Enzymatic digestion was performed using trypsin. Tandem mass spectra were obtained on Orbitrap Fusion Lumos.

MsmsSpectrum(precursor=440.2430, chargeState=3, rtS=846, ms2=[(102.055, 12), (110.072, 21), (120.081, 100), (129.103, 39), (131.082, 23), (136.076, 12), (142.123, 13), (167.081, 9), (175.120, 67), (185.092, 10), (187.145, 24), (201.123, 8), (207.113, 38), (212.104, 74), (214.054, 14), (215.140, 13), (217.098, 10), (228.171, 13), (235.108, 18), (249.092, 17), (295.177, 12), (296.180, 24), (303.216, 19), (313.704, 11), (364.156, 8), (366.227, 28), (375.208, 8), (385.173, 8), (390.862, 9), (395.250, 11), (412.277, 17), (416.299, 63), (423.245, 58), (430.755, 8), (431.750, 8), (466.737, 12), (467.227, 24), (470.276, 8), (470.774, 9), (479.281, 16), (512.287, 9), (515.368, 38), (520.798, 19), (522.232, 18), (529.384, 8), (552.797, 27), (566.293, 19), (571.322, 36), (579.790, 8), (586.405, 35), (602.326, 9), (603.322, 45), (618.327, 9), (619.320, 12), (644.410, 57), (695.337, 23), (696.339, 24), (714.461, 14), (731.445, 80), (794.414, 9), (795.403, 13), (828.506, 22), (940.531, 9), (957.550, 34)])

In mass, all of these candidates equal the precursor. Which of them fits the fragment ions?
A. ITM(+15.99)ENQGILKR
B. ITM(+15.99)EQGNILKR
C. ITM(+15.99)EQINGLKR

The answer is A. Per candidate, the matched b and y ions number 12 for A, 10 for B and 9 for C.

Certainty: high
Assignments: imm(E) = 102.055; y(1) = 175.120; a(2) = 187.145; b(2) = 215.140; y(2) = 303.216; y(3) = 416.299; y(8)-18(2+) = 470.276; y(8)-18(2+) iso1 = 470.774; y(8)(2+) = 479.281; y(9)-64(2+) = 520.798; y(4) = 529.384; y(9)(2+) = 552.797; y(10)-64(2+) = 571.322; y(5) = 586.405; y(10)(2+) = 603.322; y(6) = 714.461; y(7) = 828.506; y(8)-17 = 940.531; y(8) = 957.550